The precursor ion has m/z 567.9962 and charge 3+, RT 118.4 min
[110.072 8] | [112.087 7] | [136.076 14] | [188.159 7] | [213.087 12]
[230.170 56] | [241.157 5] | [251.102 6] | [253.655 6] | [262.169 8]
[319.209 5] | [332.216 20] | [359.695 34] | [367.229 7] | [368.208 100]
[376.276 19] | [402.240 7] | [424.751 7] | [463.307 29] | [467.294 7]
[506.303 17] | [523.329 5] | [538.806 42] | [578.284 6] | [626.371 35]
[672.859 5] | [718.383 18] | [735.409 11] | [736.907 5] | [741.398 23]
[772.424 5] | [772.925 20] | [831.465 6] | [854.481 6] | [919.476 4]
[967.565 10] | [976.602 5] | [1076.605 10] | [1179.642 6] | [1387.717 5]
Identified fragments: 376.276 -> y1 +K[TMT6plex]; 463.307 -> y2 +S; 626.371 -> y3 +Y; 741.398 -> y4 +D; 854.481 -> y5 +I; 967.565 -> y6 +L; 1179.642 -> y8 +PD; 367.229 -> b1 +[TMT6plex]-H; 523.329 -> b2 +R; 262.169 -> b2++; 735.409 -> b4 +PD; 368.208 -> b4++; 424.751 -> b5++ +L; 1076.605 -> b7 +ID; 538.806 -> b7++; 506.303 -> b2-NH3; 253.655 -> b2-NH3++; 718.383 -> b4-NH3; 359.695 -> b4-NH3++; 831.465 -> b5-NH3; 213.087 -> internal-PD; 251.102 -> internal-YS; 110.072 -> imm(H); 112.087 -> imm(R-NH3); 136.076 -> imm(Y); 230.170 -> whole tag
First choice: [TMT6plex]-HRPDLIDYSK[TMT6plex] (very high, 99%)
PTMs: a TMT 6/10/11-plex tag on the N-terminus and a TMT 6/10/11-plex tag on K10
Molecular formula: C71[13C]8H126N18[15N]2O21
Precursor error: +3.1 ppm
Share of listed intensity explained: 83%
Backbone bonds with an ion: 8 of 9
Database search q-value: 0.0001
Protein match: F-actin cross-linking protein (ACTN2, G1TEM1)
Taxon: Oryctolagus cuniculus
Residues whose order the peaks leave open: P3-D4

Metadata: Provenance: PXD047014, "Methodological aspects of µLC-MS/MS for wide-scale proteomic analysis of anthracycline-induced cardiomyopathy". Sample origin: Oryctolagus cuniculus. Enzyme: trypsin. Spectra from Q Exactive, fragmentation method HCD.